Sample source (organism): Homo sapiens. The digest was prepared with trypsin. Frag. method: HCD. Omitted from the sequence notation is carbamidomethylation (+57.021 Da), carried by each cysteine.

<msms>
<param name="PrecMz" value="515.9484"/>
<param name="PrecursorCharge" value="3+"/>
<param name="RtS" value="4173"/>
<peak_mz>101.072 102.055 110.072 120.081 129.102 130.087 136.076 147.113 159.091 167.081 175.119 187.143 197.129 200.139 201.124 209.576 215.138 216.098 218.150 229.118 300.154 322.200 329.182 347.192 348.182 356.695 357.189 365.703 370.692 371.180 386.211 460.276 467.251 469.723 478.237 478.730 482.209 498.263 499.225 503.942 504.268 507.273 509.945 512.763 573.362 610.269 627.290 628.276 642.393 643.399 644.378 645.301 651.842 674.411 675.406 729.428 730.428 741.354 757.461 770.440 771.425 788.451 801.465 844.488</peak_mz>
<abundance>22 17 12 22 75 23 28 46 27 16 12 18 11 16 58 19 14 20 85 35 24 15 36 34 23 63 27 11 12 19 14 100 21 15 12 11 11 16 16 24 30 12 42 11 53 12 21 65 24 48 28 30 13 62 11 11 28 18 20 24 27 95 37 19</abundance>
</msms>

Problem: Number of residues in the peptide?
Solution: It has 13 residues.

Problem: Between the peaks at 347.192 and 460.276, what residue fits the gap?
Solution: It works out to 113.084, which fits leucine or isoleucine (L/I) (residue mass 113.084).

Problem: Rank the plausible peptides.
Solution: {"QMKQEINTLLEAK": "confident"}

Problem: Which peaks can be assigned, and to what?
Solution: a1 (101.072); imm E (102.055); y1-H2O (129.102); y1-NH3 (130.087); y1 (147.113); internal TL-CO (187.143); internal TL-H2O (197.129); y2-H2O (200.139); y2-NH3 (201.124); internal TL (215.138); internal NT (216.098); y2 (218.150); y3-H2O (329.182); y3 (347.192); b6-H2O^2+ (370.692); y4 (460.276); b8-H2O^2+ (478.237); b8-NH3^2+ (478.730); prec-H2O^3+ (509.945); y5 (573.362); b5-H2O (627.290); b5-NH3 (628.276); b5 (645.301); y6 (674.411); b6-NH3 (741.354); y7-H2O (770.440); y7-NH3 (771.425); y7 (788.451)

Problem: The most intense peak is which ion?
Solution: It is y4 at m/z 460.276: the last 4 residues (LEAK), charge 1+.

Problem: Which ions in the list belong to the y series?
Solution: y1, y2, y3, y4, y5, y6 and y7.